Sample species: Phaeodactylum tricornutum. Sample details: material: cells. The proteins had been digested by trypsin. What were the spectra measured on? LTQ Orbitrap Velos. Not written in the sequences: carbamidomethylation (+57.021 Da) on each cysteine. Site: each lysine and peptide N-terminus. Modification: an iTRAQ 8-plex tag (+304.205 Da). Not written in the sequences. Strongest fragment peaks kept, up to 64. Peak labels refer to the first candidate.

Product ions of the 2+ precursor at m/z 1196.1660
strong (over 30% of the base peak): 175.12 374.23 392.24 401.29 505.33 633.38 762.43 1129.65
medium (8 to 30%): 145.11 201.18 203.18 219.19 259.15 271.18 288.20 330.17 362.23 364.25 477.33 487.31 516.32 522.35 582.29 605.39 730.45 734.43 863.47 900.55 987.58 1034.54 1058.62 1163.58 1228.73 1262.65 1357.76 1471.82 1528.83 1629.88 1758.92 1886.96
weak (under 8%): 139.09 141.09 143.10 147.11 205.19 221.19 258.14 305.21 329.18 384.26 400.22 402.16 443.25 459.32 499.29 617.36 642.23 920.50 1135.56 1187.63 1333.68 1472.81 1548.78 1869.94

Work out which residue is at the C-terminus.
The residue is arginine (R).

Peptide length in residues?
A total of 20 residues.

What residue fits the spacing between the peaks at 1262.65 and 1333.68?
Observed difference: 71.03. Matching residue: alanine (A). Residue mass: 71.04.

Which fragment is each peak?
175.12 (y1) | 288.20 (y2) | 401.29 (y3) | 516.32 (y4) | 617.36 (y5) | 730.45 (y6) | 900.55 (y8) | 987.58 (y9) | 1058.62 (y10) | 1129.65 (y11) | 1228.73 (y12) | 1357.76 (y13) | 1471.82 (y14) | 1528.83 (y15) | 1629.88 (y16) | 1758.92 (y17) | 1886.96 (y18) | 392.24 (b1) | 505.33 (b2) | 633.38 (b3) | 762.43 (b4) | 863.47 (b5) | 920.50 (b6) | 1034.54 (b7) | 1163.58 (b8) | 1262.65 (b9) | 1333.68 (b10) | 1548.78 (b13) | 271.18 (y2-NH3) | 384.26 (y3-NH3) | 499.29 (y4-NH3) | 1869.94 (y18-NH3) | 487.31 (b2-H2O) | 364.25 (a1) | 477.33 (a2) | 605.39 (a3) | 734.43 (a4) | 1187.63 (precursor-NH3++) | 258.14 (internal-SGI) | 329.18 (internal-VAAS) | 330.17 (internal-LTD) | 402.16 (internal-ETGN) | 305.21 (intact tag)

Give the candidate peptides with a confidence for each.
1. SLQETGNEVAASGILTDIIR (prob. 0.90)

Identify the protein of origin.
phosphoenolpyruvate carboxylase (ptpepc2, F1SXA2), residues 482 to 501.